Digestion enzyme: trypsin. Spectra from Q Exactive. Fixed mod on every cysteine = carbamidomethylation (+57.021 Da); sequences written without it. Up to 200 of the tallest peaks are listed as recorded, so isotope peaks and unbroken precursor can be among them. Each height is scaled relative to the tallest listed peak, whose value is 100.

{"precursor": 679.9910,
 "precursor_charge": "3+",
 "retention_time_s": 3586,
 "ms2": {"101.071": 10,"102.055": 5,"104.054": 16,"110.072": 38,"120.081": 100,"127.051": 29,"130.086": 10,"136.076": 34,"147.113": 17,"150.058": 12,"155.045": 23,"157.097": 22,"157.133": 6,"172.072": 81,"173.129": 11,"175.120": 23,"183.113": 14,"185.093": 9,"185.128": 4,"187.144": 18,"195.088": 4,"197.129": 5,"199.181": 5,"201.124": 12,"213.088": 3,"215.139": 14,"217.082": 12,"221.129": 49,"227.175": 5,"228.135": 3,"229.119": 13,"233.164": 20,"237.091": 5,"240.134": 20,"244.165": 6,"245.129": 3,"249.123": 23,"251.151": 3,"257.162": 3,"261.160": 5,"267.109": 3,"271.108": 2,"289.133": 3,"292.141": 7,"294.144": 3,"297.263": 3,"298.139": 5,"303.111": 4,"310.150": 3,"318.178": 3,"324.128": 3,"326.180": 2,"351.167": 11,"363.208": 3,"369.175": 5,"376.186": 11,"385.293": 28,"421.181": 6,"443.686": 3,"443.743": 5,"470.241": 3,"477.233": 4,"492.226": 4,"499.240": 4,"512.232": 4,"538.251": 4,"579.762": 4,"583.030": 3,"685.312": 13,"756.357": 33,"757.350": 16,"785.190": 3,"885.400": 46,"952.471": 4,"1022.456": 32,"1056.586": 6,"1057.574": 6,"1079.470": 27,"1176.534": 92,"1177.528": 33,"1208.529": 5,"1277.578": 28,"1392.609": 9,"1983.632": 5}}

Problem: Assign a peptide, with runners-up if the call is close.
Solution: {"GNITFLDTPGHEAFTMMR": 0.99}

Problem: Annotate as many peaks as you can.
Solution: imm E (102.06) | imm M (104.05) | imm H (110.07) | imm F (120.08) | b2-NH3 (155.05) | b2 (172.07) | y1 (175.12) | int. IT-CO (187.14) | int. GH (195.09) | int. IT-H2O (197.13) | int. LD-CO (201.12) | int. IT (215.14) | int. DT (217.08) | int. TF-CO (221.13) | int. NI (228.14) | int. LD (229.12) | int. FL-CO (233.16) | int. TF (249.12) | a3 (257.16) | int. FL (261.16) | int. HE (267.11) | y2-NH3 (289.13) | int. PGH (292.14) | b4-NH3 (369.18) | int. FLD (376.19) | int. PGHE (421.18) | int. TFLD (477.23) | y4 (538.25) | y10-H2O++ (579.76) | y5 (685.31) | y6 (756.36) | y7 (885.40) | y8 (1022.46) | y9 (1079.47) | y10 (1176.53) | y10 iso1 (1177.53) | y11 (1277.58) | y12 (1392.61)

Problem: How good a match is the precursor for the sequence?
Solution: The mass error is +3.1 ppm, as the calculated m/z is 679.9889.